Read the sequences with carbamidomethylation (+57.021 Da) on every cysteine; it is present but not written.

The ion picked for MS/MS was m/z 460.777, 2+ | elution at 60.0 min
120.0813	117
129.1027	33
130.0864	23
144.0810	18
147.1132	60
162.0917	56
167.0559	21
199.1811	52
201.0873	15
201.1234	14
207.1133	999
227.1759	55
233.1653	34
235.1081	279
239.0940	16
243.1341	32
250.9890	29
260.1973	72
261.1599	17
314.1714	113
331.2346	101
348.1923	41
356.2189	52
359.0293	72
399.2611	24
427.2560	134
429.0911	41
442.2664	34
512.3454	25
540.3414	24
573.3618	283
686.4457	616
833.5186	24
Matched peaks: {"y1 +K": 147.1132, "y2 +L": 260.1973, "y3 +A": 331.2346, "y5 +LE": 573.3618, "y6 +L": 686.4457, "y7 +F": 833.5186, "b2 +SF": 235.1081, "b3 +L": 348.1923, "y1-H2O": 129.1027, "y1-NH3": 130.0864, "y4-H2O": 442.2664, "a2": 207.1133, "internal LL-CO": 199.1811, "internal EA": 201.0873, "internal LL": 227.1759, "internal FL-CO": 233.1653, "internal LE": 243.1341, "internal FL": 261.1599, "internal LEA": 314.1714, "internal LLE": 356.2189, "internal LLEA": 427.2560, "imm(F)": 120.0813}
Best hit: SFLLEALK
Confidence: high, 99%
Modifications: none
Formula: C44H73N9O12
Backbone bonds with an ion: 6 of 7
Protein match: Origin recognition complex subunit 4 (ORC4, O43929)
Position in protein: 137-144
Organism: Homo sapiens
Observed mass: 919.539 Da
Residues whose order the peaks leave open: L4-E5

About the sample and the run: Source species: Homo sapiens. Fragmentation technique: HCD.